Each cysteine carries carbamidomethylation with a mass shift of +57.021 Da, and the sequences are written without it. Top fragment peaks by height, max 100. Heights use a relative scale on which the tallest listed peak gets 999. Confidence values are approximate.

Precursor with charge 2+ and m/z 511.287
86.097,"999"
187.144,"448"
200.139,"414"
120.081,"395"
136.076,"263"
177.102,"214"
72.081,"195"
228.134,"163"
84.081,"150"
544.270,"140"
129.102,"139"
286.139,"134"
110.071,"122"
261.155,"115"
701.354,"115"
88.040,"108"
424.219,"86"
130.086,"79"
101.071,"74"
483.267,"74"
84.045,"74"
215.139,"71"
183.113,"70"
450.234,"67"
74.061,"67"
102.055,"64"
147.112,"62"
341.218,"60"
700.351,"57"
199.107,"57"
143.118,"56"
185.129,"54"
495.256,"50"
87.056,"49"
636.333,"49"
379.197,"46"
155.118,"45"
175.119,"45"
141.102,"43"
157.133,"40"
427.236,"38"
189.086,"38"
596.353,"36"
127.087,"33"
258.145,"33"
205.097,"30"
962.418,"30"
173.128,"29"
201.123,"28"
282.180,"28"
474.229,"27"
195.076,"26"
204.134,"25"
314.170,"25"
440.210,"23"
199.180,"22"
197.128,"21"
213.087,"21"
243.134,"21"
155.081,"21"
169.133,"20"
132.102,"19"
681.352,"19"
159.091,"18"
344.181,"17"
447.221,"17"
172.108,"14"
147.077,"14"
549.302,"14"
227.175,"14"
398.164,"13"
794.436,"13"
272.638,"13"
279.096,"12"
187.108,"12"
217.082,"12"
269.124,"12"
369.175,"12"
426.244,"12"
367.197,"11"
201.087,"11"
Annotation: {"261.16": "y2", "424.22": "y3", "495.26": "y4", "681.35": "y6", "794.44": "y7", "228.13": "b2", "341.22": "b3", "87.06": "a1", "200.14": "a2", "258.15": "internal SVA", "72.08": "immonium V", "84.08": "immonium K-NH3", "86.10": "immonium L/I", "136.08": "immonium Y"}
Candidates, best first: {"NLLSVAYKN": "30%", "something unlisted": "70%"}

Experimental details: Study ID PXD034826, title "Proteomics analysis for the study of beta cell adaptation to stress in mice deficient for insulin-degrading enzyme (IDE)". Sample species: Mus musculus. Recorded for this sample: strain: NOD; material: pancreatic islets. The protein sample was treated with trypsin for digestion. Which instrument? timsTOF. Processing: isotope clusters collapsed and converted to charge 1; other peaks left as measured.